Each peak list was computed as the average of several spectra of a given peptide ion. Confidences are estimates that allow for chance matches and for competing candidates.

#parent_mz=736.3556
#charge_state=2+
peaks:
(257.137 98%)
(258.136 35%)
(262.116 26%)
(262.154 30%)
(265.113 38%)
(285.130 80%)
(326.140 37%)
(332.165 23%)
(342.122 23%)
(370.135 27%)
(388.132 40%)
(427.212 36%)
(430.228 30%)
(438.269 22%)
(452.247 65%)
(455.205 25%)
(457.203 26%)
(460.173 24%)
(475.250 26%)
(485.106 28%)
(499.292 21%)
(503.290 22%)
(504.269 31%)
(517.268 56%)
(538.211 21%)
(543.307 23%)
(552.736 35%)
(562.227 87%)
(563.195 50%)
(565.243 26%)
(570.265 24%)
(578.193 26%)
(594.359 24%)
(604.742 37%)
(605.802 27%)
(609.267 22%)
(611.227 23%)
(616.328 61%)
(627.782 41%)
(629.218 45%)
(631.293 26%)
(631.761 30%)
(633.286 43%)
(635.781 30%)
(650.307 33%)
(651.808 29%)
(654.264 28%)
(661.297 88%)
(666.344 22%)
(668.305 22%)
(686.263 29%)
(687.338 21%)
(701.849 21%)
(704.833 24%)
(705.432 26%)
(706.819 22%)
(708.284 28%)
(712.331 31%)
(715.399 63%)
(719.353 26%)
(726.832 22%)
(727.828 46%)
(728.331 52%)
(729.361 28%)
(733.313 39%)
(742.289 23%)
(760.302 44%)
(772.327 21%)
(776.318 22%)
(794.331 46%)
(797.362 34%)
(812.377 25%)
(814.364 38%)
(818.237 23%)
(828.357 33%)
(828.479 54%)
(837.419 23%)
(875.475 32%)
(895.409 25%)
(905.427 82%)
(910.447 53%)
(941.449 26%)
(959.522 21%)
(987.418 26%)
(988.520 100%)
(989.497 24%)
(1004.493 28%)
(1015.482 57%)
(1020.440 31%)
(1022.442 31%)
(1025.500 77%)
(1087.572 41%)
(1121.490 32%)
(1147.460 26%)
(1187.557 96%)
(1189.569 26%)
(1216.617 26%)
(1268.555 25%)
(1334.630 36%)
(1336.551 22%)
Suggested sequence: HFYNVMIDTFGK
Match probability: 99%
Next best: nothing close
Chemical formula: C69H98N16O18S | Taxon: Zea mays | Order not fixed by the main ion series: Y3-N4, M6-I7, G11-K12
What each peak is: 257.14 a2 | 1187.56 y10 | 661.30 b5 | 562.23 b4 | 905.43 b7 | 285.13 b2 | 452.25 y4 | 910.45 y8 | 728.33 p-NH3(2+) iso1 | 727.83 p-NH3(2+) | 1334.63 y11 | 258.14 a2 iso1 | 552.74 b9-NH3(2+) | 1121.49 b9 | 1020.44 b8 | 1268.56 b10 | 332.17 y6-NH3(2+)

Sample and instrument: Taxon: Zea mays. Fragmentation: CID.